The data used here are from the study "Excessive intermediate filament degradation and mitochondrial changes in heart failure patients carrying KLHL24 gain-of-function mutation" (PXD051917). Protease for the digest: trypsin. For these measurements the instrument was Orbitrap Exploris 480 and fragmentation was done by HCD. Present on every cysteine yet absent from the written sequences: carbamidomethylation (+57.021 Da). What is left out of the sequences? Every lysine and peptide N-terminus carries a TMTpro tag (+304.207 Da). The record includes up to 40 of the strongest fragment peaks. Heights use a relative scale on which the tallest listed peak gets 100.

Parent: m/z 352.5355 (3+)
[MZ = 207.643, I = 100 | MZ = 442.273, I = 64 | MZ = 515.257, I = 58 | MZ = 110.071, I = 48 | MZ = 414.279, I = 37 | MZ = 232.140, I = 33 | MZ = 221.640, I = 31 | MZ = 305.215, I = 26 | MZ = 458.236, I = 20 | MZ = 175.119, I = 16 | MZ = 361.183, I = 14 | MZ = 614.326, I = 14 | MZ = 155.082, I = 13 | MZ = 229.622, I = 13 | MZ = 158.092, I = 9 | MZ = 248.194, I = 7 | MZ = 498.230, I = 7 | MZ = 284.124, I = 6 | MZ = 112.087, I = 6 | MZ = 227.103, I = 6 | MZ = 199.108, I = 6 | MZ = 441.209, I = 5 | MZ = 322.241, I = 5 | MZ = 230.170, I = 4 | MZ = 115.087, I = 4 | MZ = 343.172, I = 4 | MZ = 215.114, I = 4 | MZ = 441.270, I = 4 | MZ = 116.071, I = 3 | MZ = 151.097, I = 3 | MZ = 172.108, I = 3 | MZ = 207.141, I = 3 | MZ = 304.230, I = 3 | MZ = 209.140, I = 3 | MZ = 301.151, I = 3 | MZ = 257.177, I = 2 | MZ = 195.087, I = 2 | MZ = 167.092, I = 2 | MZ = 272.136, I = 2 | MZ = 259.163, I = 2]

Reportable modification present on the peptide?
None.

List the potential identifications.
1. HVGPEGR	firm, 99%

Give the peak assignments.
- Imm-H, 110.071
- Imm-R-NH3, 112.087
- int(GP), 155.082
- y1-NH3+, 158.092
- y1+, 175.119
- int(PE-CO), 199.108
- y2-NH3+, 215.114
- b1++, 221.640
- int(PE), 227.103
- y4++, 229.622
- y2+, 232.140
- int(GPE), 284.124
- whole tag, 305.215
- y3-H2O+, 343.172
- y3+, 361.183
- a1+, 414.279
- y4-NH3+, 441.209
- b1+, 442.273
- y4+, 458.236
- y5-NH3+, 498.230
- y5+, 515.257
- y6+, 614.326

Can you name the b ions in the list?
b1.